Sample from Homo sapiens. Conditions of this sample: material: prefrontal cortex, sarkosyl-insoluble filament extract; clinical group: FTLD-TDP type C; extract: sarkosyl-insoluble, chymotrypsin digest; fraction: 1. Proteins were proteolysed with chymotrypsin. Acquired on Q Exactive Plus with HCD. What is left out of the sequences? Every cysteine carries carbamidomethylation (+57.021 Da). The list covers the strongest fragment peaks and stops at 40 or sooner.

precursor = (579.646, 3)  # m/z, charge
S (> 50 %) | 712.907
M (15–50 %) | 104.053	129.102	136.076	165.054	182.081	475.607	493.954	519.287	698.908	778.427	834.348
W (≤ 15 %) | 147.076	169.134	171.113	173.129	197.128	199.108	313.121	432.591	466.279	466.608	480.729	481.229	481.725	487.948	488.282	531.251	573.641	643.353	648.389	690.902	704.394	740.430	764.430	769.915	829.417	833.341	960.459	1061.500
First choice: VNRGKAGVKRSAAEMY
Confidence: low, 60%
Neutral mass: 1735.916 Da
Peak identities: 104.053: Imm-M, 136.076: Imm-Y, 182.081: y1, 313.121: y2, 573.641: parent-H2O 3+, 648.389: b13 2+, 704.394: b14-NH3 2+, 712.907: b14 2+, 769.915: b15-NH3 2+, 778.427: b15 2+